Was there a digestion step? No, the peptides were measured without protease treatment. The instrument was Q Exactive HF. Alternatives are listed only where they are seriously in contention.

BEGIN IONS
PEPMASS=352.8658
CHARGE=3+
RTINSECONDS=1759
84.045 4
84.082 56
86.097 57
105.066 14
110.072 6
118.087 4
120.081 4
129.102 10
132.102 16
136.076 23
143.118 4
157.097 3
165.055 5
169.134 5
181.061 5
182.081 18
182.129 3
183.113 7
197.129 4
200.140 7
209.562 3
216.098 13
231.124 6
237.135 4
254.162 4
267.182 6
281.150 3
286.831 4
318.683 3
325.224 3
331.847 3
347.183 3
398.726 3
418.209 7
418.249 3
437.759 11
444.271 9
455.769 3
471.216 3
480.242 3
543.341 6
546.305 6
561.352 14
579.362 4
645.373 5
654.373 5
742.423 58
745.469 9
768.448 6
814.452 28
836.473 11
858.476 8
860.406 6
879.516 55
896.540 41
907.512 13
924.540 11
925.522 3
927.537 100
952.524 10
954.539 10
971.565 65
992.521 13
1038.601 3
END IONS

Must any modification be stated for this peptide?
No, none to report.

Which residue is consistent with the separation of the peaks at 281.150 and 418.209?
Delta = 137.059; match: histidine (H) (residue mass 137.059).

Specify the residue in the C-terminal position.
Residue: tyrosine (Y).

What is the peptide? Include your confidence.
1) SQVPVKHVY: 0.99

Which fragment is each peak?
| m/z | ion |
|---|---|
| 84.045 | immonium Q-NH3 |
| 84.082 | immonium K-NH3 |
| 110.072 | immonium H |
| 136.076 | immonium Y |
| 182.081 | y1 |
| 216.098 | b2 |
| 281.150 | y2 |
| 418.209 | y3 |
| 546.305 | y4 |
| 645.373 | y5 |
| 742.423 | y6 |
| 858.476 | b8-NH3 |
| 952.524 | y8-NH3 |

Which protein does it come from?
BTB/POZ domain-containing protein KCTD5 (KCTD5, Q9NXV2), residues 150 to 158.

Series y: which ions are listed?
y1, y2, y3, y4, y5 and y6.